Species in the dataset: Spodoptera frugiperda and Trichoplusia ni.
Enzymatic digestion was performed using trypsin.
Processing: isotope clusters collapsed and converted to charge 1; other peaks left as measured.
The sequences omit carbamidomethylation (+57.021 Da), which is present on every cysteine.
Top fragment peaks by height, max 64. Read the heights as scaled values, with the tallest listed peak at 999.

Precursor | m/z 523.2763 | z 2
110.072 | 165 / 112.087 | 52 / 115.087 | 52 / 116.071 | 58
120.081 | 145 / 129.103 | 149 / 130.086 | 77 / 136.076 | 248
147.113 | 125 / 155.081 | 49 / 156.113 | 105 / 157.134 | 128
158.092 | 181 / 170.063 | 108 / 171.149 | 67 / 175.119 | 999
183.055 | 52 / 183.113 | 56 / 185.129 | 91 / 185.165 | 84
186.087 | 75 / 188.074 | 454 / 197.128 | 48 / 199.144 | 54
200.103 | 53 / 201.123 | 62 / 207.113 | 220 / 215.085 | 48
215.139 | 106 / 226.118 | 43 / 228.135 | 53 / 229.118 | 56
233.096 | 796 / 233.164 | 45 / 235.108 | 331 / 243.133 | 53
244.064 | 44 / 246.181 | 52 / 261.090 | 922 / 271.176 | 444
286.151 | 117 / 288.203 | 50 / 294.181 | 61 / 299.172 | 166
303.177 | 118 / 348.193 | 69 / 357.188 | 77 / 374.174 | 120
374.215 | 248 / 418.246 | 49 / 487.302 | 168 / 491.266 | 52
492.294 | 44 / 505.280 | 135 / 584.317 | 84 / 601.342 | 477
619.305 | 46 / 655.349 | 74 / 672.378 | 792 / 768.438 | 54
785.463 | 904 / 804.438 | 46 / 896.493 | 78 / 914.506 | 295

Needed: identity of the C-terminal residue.
Arginine, R.

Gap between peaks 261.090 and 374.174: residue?
Measured gap 113.084 versus residue mass 113.084: a match to leucine or isoleucine (L/I).

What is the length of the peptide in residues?
9 residues.

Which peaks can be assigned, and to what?
112.087 -> imm. R-NH3, 157.134 -> int LA-CO, 158.092 -> y1-NH3, 175.119 -> y1, 185.129 -> int LA, 186.087 -> int AN, 200.103 -> int AQ, 215.139 -> int EL-CO, 228.135 -> int NL, 233.096 -> a2, 243.133 -> int EL, 261.090 -> b2, 286.151 -> y2-NH3, 299.172 -> int LAN, 303.177 -> y2, 357.188 -> y3-NH3, 374.174 -> b3, 374.215 -> y3, 487.302 -> y4, 584.317 -> y5-NH3, 601.342 -> y5, 655.349 -> y6-NH3, 672.378 -> y6, 768.438 -> y7-NH3, 785.463 -> y7, 896.493 -> y8-H2O, 914.506 -> y8

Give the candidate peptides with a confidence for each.
MELANLAQR, 0.99

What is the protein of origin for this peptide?
Cell division cycle protein 23 homolog (LOC118273614, A0A9R0DB09, Spodoptera frugiperda), residues 304 to 312 (shared; other genes: 2).